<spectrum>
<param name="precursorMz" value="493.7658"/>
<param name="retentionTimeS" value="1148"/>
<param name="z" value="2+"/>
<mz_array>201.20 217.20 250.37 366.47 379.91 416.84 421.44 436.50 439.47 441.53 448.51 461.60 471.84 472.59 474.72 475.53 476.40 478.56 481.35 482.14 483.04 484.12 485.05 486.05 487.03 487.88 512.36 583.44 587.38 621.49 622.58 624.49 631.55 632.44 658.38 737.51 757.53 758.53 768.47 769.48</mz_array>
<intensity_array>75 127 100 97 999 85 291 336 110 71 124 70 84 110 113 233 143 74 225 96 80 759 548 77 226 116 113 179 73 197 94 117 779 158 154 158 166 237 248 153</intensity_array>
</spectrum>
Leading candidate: DIHEELPK[Label:13C(6)]
Reliability: high
Error: -0.5 ppm; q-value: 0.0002; Source protein: Guanine nucleotide-binding protein-like 3 (GNL3, Q9BVP2); Species: Homo sapiens; Precursor neutral mass: 985.517 Da; Residues the ladder does not order: P7-K8
Matched peaks: y2 +PK[Label:13C(6)] 250.37 | y5 +EEL 621.49 | y6 +H 758.53 | y6++ 379.91 | y7++ +I 436.50 | b3 +DIH 366.47 | b5 +EE 624.49 | b6 +L 737.51 | a2 201.20 | y5 iso1 622.58

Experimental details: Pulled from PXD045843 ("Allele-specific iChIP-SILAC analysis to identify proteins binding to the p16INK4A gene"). organism=Homo sapiens. Insertional ChIP (iChIP) was used to identify proteins binding to the p16INK4A gene in the human colon cancer cell line HCT116. A LexA-binding element was knocked into the p16INK4A promoter, a 3xFLAG-tagged LexA DNA-binding domain was expressed, and heavy and light SILAC-labelled cells were mixed, immunoprecipitated with anti-FLAG and analysed by LC-MS/MS. Sample conditions: strain: HCT116; material: cells; treatment: anti-FLAG immunoprecipitation (iChIP of p16INK4A locus). Protein digestion was performed with trypsin. Run on LTQ Orbitrap Velos, fragmented with CID. Fragments were measured at unit resolution, so match them within 0.5 m/z.